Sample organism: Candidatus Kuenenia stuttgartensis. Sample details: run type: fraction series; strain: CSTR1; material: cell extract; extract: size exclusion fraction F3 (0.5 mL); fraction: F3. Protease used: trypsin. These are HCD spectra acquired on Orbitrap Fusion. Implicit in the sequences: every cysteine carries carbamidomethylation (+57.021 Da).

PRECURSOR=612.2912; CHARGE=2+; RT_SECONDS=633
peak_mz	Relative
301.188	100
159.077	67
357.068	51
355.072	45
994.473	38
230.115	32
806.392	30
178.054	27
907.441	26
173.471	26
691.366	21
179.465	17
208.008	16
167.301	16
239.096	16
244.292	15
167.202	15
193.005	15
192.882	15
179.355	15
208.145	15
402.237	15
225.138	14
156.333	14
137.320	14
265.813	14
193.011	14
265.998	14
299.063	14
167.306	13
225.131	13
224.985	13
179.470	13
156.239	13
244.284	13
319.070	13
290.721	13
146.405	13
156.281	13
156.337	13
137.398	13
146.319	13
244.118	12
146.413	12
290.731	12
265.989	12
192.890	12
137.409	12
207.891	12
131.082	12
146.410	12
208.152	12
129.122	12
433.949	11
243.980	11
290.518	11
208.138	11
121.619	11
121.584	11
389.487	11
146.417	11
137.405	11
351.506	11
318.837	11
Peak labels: no ion series assigned
Best hit: unknown
Neutral mass: 1222.568 Da